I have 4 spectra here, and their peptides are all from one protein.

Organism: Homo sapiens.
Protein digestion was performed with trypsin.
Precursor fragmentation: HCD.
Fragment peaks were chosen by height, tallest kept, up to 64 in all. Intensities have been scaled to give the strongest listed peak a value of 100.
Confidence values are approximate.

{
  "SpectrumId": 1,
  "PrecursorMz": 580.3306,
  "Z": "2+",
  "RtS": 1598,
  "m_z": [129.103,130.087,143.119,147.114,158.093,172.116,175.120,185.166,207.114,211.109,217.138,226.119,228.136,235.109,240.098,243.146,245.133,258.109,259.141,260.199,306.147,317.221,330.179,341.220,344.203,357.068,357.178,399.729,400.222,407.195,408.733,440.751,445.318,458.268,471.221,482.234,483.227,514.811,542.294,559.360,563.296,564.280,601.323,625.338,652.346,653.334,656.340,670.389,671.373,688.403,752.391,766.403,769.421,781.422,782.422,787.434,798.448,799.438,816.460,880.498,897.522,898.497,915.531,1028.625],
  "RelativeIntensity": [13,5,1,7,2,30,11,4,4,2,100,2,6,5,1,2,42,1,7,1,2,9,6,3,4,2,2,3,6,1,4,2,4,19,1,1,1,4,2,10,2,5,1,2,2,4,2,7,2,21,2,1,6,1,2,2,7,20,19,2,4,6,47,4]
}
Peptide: MIVQENKGLK, probability 0.99
Marked peaks: 129.103 is y1-H2O | 130.087 is y1-NH3 | 147.114 is y1 | 217.138 is a2 | 228.136 is int VQ | 240.098 is int QE-H2O | 243.146 is int NK | 245.133 is b2 | 258.109 is int QE | 260.199 is y2 | 317.221 is y3 | 341.220 is int IVQ | 344.203 is b3 | 357.178 is int VQE | 399.729 is y7-H2O++ | 400.222 is y7-NH3++ | 408.733 is y7++ | 445.318 is y4 | 458.268 is y8++ | 471.221 is int VQEN | 514.811 is y9++ | 559.360 is y5 | 670.389 is y6-H2O | 671.373 is y6-NH3 | 688.403 is y6 | 798.448 is y7-H2O | 799.438 is y7-NH3 | 816.460 is y7 | 897.522 is y8-H2O | 898.497 is y8-NH3 | 915.531 is y8 | 1028.625 is y9

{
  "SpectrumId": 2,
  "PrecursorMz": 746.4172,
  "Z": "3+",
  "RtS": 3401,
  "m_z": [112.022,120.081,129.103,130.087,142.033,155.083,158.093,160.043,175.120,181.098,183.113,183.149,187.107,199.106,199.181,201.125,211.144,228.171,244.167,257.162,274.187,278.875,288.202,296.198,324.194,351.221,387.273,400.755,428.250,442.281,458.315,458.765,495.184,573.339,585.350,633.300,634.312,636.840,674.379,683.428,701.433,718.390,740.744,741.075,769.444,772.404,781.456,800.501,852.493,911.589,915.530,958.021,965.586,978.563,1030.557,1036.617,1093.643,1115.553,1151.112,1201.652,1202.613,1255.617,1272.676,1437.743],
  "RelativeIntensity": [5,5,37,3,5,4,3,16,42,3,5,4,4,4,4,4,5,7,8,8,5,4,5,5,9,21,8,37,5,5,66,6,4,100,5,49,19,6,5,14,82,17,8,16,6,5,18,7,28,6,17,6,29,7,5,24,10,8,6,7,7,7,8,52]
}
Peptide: [-17.0265]-QVLSTLRAIAGNDDVKDAIVR, probability 0.99
Marked peaks: 158.093 is y1-NH3 | 175.120 is y1 | 183.113 is a2 | 201.125 is int LS | 228.171 is int VK | 257.162 is y2-NH3 | 274.187 is y2 | 296.198 is a3 | 324.194 is b3 | 351.221 is y6++ | 387.273 is y3 | 400.755 is y7++ | 428.250 is int KDAI | 442.281 is int TLRA | 458.315 is y4 | 573.339 is y5 | 636.840 is y12++ | 683.428 is y6-H2O | 701.433 is y6 | 740.744 is parent-NH3+++ | 741.075 is parent-NH3+++ isotope | 781.456 is b7 | 800.501 is y7 | 852.493 is b8 | 915.530 is y8 | 965.586 is b9 | 1030.557 is y9 | 1036.617 is b10 | 1093.643 is b11 | 1437.743 is b14

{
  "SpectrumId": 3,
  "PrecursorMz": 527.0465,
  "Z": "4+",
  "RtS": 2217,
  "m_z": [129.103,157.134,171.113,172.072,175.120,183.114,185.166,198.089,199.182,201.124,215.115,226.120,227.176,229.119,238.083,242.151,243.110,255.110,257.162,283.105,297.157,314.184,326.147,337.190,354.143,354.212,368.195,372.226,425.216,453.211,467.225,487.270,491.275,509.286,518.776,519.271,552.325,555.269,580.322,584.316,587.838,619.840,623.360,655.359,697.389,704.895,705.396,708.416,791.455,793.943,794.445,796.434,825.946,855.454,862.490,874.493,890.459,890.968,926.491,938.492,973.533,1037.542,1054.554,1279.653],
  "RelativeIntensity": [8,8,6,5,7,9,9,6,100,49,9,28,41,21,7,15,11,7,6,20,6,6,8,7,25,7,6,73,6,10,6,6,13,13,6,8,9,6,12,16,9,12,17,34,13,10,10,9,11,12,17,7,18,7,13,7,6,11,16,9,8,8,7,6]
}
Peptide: IIVEGGGAVAALQAM[+15.9949]KAHPQK, probability 0.99
Marked peaks: 129.103 is y1-H2O | 171.113 is int AV | 172.072 is int GGG | 199.182 is a2 | 201.124 is int VE-CO | 226.120 is int PQ | 227.176 is b2 | 229.119 is int VE | 242.151 is int LQ | 243.110 is int GGGA | 257.162 is y2-H2O | 372.226 is y3 | 491.275 is y4-H2O | 509.286 is y4 | 519.271 is y9-NH3++ | 552.325 is y10-CH4SO++ | 580.322 is y5 | 584.316 is y10++ | 587.838 is y11-CH4SO++ | 619.840 is y11++ | 623.360 is y12-CH4SO++ | 655.359 is y12++ | 697.389 is b8 | 704.895 is y13++ | 705.396 is y13++ isotope | 708.416 is y6 | 791.455 is y7-CH4SO | 793.943 is y17-CH4SO++ | 794.445 is y17-CH4SO++ isotope | 825.946 is y17++ | 855.454 is y7 | 862.490 is y8-CH4SO | 890.459 is y18++ | 890.968 is y18++ isotope | 926.491 is y8 | 1054.554 is y9

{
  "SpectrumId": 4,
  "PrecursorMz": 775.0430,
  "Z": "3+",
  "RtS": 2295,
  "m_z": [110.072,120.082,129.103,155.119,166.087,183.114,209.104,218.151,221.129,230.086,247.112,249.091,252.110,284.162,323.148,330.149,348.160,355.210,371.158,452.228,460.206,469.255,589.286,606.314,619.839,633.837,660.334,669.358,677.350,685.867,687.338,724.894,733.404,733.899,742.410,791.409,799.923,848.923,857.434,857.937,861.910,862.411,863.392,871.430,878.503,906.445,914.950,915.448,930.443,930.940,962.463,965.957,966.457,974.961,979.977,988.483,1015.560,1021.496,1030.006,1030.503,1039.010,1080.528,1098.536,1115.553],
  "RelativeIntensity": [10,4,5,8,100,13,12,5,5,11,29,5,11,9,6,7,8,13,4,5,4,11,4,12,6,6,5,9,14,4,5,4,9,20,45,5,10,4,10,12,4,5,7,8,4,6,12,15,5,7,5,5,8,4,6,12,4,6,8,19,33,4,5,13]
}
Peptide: VM[+15.9949]TFDDDIRVPFGHAHNHAK, probability 0.99
Marked peaks: 110.072 is imm H | 120.082 is imm F | 129.103 is y1-H2O | 183.114 is b2-CH4SO | 209.104 is int HA | 218.151 is y2 | 247.112 is b2 | 249.091 is int M[+15.9949]T | 252.110 is int HN | 284.162 is b3-CH4SO | 323.148 is int AHN | 330.149 is b3-H2O | 348.160 is b3 | 355.210 is y3 | 452.228 is y4-NH3 | 460.206 is int HAHN | 469.255 is y4 | 589.286 is y5-NH3 | 606.314 is y5 | 677.350 is y6 | 685.867 is y12++ | 733.899 is y13-NH3++ | 742.410 is y13++ | 791.409 is y14-NH3++ | 799.923 is y14++ | 848.923 is y15-NH3++ | 857.434 is y15++ | 857.937 is y15++ isotope | 871.430 is y8 | 906.445 is y16-NH3++ | 914.950 is y16++ | 915.448 is y16++ isotope | 979.977 is y17-NH3++ | 988.483 is y17++ | 1030.006 is y18-H2O++ | 1030.503 is y18-NH3++ | 1039.010 is y18++ | 1098.536 is y10-NH3 | 1115.553 is y10

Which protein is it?
Armadillo repeat-containing protein 6 (ARMC6, Q6NXE6).

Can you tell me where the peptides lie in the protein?
VMTFDDDIRVPFGHAHNHAK (248-267), MIVQENKGLK (268-277), QVLSTLRAIAGNDDVKDAIVR (346-366), IIVEGGGAVAALQAMKAHPQK (407-427).

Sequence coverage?
14%, that is 72 of 501 residues.